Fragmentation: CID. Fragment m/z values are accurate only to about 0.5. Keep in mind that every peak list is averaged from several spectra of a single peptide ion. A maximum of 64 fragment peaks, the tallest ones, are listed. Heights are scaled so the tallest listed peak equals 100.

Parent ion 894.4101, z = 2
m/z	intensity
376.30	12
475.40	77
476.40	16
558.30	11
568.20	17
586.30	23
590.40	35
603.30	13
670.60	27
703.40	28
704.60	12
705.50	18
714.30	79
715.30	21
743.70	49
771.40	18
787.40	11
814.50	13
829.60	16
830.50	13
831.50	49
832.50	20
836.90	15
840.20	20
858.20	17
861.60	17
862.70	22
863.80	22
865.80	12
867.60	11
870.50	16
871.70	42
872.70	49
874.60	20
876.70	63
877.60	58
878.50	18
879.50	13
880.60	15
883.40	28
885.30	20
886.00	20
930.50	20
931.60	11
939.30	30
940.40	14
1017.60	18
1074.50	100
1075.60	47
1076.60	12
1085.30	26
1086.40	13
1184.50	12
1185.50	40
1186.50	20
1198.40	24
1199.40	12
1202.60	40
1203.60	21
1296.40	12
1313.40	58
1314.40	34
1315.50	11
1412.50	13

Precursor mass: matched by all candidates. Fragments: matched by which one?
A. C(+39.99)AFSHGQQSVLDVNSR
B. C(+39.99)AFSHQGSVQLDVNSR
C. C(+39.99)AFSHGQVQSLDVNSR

B: C(+39.99)AFSHQGSVQLDVNSR. For the b and y ions, the match counts are 15 for A, 19 for B and 16 for C.

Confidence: 0.99
What each peak is: y3 = 376.30, y4 = 475.40, y4 isotope = 476.40, a5 = 558.30, b5-H2O = 568.20, b5 = 586.30, y5 = 590.40, y12++ = 670.60, y6 = 703.40, y6 isotope = 704.60, b6 = 714.30, b6 isotope = 715.30, b7 = 771.40, y14++ = 787.40, y7 = 831.50, y7 isotope = 832.50, b8-H2O = 840.20, b8 = 858.20, precursor-H2O++ = 885.30, y8 = 930.50, y8 isotope = 931.60, y9 = 1017.60, y10 = 1074.50, y10 isotope = 1075.60, b10 = 1085.30, b10 isotope = 1086.40, b11 = 1198.40, b11 isotope = 1199.40, y11 = 1202.60, y11 isotope = 1203.60, b12 = 1313.40, b12 isotope = 1314.40, b13 = 1412.50